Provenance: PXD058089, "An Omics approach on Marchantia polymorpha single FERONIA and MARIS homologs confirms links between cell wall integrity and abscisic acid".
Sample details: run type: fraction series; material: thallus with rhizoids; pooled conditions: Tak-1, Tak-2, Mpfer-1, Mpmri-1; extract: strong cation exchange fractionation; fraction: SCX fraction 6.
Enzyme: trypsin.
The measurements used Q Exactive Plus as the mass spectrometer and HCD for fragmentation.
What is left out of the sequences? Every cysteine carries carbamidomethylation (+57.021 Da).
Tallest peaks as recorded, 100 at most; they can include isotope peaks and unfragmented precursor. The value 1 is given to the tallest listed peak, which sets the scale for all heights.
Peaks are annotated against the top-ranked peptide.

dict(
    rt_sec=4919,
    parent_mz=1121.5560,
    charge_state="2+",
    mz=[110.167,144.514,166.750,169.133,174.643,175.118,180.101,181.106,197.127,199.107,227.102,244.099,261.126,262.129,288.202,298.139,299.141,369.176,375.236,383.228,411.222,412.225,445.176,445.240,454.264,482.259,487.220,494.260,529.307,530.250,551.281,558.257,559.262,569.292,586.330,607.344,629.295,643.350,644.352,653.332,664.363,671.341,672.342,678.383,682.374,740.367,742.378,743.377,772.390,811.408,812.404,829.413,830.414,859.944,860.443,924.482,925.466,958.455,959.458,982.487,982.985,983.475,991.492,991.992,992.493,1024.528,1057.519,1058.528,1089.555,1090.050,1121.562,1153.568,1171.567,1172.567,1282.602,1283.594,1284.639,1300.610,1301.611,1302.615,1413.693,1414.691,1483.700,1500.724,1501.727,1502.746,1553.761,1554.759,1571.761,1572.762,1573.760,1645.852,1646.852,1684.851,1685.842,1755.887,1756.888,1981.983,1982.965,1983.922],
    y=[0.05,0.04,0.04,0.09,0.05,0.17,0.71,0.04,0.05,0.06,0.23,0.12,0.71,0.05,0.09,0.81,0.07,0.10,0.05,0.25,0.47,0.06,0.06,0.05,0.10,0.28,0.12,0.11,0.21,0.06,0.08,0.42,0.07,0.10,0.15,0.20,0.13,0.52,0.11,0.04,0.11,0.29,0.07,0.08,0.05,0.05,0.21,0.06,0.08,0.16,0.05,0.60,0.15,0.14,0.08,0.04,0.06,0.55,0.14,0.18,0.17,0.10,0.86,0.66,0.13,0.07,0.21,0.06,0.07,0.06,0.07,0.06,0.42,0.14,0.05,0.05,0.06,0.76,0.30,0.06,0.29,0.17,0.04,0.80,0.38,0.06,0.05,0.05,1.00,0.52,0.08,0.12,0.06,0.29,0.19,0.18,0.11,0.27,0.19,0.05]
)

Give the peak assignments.
* 175.12 = y1
* 288.20 = y2
* 375.24 = y3
* 529.31 = y5
* 586.33 = y6
* 643.35 = y7
* 772.39 = y8
* 958.46 = y10
* 1057.52 = y11
* 1171.57 = y12
* 1300.61 = y13
* 1500.72 = y15
* 1571.76 = y16
* 1684.85 = y17
* 1755.89 = y18
* 1981.98 = y20
* 991.49 = y20++
* 261.13 = b2
* 487.22 = b4
* 558.26 = b5
* 671.34 = b6
* 742.38 = b7
* 829.41 = b8
* 1284.64 = b12
* 1413.69 = b13
* 1282.60 = y13-H2O
* 1283.59 = y13-NH3
* 1483.70 = y15-NH3
* 1553.76 = y16-H2O
* 982.49 = y20-H2O++
* 197.13 = b2-CH4SO
* 494.26 = b5-CH4SO
* 607.34 = b6-CH4SO
* 653.33 = b6-H2O
* 678.38 = b7-CH4SO
* 924.48 = b9-H2O
* 1089.56 = precursor-CH4SO++
* 199.11 = int(PE-CO)
* 227.10 = int(PE)
* 298.14 = int(PEA)
* 411.22 = int(PEAI)
* 445.18 = int(M(+15.99)PEA)
* 482.26 = int(PEAIA)
* 569.29 = int(PEAIAS)
* 262.13 = b2 iso1
* 299.14 = int(PEA) iso1
* 412.23 = int(PEAI) iso1
* 559.26 = b5 iso1
* 644.35 = y7 iso1
* 672.34 = b6 iso1
* 743.38 = b7 iso1
* 830.41 = b8 iso1
* 959.46 = y10 iso1
* 982.99 = y20-H2O++ iso1
* 991.99 = y20++ iso1
* 992.49 = y20++ iso2
* 1058.53 = y11 iso1
* 1090.05 = precursor-CH4SO++ iso1
* 1172.57 = y12 iso1
* 1301.61 = y13 iso1
* 1302.62 = y13 iso2
* 1414.69 = b13 iso1
* 1501.73 = y15 iso1
* 1554.76 = y16-H2O iso1
* 1572.76 = y16 iso1
* 1573.76 = y16 iso2
* 1685.84 = y17 iso1
* 1756.89 = y18 iso1

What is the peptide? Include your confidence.
1. LM(+15.99)PEAIASIENVEGEGGPGSLR | 99%

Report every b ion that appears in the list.
b2, b4, b5, b6, b7, b8, b12 and b13.